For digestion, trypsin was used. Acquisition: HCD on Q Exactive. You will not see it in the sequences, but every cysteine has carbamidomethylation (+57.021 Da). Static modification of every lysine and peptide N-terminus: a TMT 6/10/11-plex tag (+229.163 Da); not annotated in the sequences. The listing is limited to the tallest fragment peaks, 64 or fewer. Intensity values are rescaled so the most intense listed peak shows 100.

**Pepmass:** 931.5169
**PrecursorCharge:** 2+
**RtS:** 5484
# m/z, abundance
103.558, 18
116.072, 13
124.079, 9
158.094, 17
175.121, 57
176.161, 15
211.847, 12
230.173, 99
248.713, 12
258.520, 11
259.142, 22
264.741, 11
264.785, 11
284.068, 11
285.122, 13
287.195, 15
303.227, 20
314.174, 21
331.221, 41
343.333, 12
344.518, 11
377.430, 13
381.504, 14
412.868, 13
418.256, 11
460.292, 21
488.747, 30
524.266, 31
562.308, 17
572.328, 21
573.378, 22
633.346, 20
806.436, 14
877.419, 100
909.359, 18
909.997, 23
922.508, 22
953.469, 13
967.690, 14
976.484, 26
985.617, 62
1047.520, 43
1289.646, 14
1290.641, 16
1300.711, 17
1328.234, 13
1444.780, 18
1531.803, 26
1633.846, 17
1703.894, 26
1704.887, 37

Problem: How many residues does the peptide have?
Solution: Peptide length = 16 residues.

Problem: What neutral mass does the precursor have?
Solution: The neutral mass is 1861.019 Da, from (m/z − 1.00728) × 2.

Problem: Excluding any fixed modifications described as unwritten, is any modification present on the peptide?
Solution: Nope.

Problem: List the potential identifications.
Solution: TSGSAEDVALEILATR
ID confidence: very high
Other candidates: none close

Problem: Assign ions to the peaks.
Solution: {"877.419": "b7", "230.173": "intact tag", "985.617": "y9", "175.121": "y1", "1047.520": "b9", "331.221": "b1", "976.484": "b8", "1531.803": "y15", "922.508": "precursor-H2O 2+", "259.142": "y2-NH3", "573.378": "y5", "314.174": "internal ALE", "460.292": "y4", "633.346": "b5", "303.227": "a1", "1444.780": "y14", "562.308": "b4", "158.094": "y1-NH3", "1300.711": "y12", "1290.641": "b11 M+1", "1289.646": "b11", "418.256": "b2"}